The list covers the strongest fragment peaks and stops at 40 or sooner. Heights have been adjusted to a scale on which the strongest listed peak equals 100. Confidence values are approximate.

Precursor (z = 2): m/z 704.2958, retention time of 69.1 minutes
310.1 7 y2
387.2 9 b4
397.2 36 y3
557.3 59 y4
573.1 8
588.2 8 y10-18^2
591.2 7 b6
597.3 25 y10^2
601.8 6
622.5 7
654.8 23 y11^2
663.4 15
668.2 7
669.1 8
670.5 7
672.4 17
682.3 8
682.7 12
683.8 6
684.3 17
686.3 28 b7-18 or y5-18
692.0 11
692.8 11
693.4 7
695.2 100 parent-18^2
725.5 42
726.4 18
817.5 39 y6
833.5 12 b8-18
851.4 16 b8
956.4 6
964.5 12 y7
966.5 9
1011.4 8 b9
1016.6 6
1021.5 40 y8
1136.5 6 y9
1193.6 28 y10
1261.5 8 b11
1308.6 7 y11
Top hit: VDGDGM(+15.99)LFC(+57.02)SYK - near certain, 99%
Modifications: oxidation on M6 and carbamidomethylation on C9
Calculated mass: 1406.5846 Da
Precursor mass error: -5.4 ppm
Intensity explained: 68%
Bond coverage: 10 of 11
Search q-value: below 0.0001
Neutral mass: 1406.577 Da
Residues whose order the peaks leave open: L7-F8

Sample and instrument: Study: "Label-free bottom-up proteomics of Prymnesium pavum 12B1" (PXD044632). organism=Prymnesium parvum. Sample details: strain: 12B1; material: lyophilized cell pellet; extract: tryptic peptides (urea/SDS lysate). Cleavage enzyme: trypsin. Precursors were fragmented using CID; instrument: Orbitrap Fusion. Low-resolution MS/MS; allow 0.5 m/z on fragment masses.